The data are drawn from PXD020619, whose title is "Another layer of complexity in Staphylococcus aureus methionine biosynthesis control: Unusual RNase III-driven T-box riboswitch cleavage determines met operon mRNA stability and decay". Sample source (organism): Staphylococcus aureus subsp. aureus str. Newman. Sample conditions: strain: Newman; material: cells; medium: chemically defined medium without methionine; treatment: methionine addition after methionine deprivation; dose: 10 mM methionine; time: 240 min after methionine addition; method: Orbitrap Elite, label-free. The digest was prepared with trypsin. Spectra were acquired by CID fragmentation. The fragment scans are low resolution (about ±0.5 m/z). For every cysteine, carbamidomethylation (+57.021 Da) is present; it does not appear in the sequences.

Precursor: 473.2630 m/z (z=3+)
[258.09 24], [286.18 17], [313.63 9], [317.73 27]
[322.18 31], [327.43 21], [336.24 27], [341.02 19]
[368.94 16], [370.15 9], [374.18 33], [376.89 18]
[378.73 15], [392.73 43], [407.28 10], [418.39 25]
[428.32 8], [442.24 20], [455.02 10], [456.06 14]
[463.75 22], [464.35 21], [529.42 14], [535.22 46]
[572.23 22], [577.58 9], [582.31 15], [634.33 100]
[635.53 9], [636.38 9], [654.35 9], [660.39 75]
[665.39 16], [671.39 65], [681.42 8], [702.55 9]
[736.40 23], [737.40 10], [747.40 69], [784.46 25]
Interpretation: SKLQDVIVQEMK (confidence 99%)
Calculated mass: 1416.7647 Da
Mass error: +1.8 ppm
Cleavages seen: 6 of 11
Ion assignments: y_5^2+ at 317.73, b_6^2+ at 336.24, y_6^2+ at 374.18, b_7^2+ at 392.73, y_3 at 407.28, b_8^2+ at 442.24, y_4 at 535.22, b_5 at 572.23, y_5 at 634.33, b_11^2+ at 636.38, b_6 at 671.39, y_6 at 747.40, b_7 at 784.46